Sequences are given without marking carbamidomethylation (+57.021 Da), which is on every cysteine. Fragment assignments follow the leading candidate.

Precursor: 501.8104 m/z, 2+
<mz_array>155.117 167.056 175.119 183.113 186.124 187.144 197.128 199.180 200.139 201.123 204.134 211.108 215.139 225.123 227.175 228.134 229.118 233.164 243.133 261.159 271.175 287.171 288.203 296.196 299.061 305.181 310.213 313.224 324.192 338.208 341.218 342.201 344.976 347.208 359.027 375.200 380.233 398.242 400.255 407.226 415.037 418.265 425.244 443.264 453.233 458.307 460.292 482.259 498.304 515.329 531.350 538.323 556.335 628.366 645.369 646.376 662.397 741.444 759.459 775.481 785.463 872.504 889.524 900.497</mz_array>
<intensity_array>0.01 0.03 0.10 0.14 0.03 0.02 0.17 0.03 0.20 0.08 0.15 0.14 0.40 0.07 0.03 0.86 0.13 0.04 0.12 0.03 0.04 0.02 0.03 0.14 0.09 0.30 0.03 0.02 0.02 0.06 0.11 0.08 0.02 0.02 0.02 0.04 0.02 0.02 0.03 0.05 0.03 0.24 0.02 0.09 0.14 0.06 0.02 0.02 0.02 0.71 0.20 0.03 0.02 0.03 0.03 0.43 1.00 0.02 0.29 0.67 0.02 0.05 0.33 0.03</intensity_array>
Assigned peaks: 175.12 [y1 +R], 288.20 [y2 +L], 458.31 [y4 +GI], 515.33 [y5 +G], 662.40 [y6 +F], 775.48 [y7 +I], 889.52 [y8 +N], 228.13 [b2 +IN], 341.22 [b3 +I], 271.18 [y2-NH3], 498.30 [y5-NH3], 645.37 [y6-NH3], 872.50 [y8-NH3], 211.11 [b2-NH3], 324.19 [b3-NH3], 200.14 [a2], 313.22 [a3], 199.18 [int(IL-CO)], 227.18 [int(IL)], 233.16 [int(IF-CO)], 261.16 [int(IF)], 375.20 [int(NIF)]
Suggested sequence: INIFGGILR
Posterior probability: 99%
Mods: none; Molecular formula: C47H79N13O11; Monoisotopic mass: 1001.6022 Da; Cleavages seen: 7 of 8; Protein match: Succinate--CoA ligase [ADP-forming] subunit beta (sucC, O67546); Protein positions: 312-320; Organism: Aquifex aeolicus; Cleavage: one end was not made by the enzyme; Order taken from the database: G6-I7

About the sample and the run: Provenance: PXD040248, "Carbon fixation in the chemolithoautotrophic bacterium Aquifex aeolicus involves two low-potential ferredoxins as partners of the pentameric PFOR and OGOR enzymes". Species of origin: Aquifex aeolicus. Sample details: strain: VF5; material: cells; medium: SME mineral medium with thiosulfate under H2/CO2; time: late exponential phase; extract: total protein extract (5% SDS), S-Trap digestion. Digested with trypsin. Instrument and fragmentation method: Q Exactive, HCD.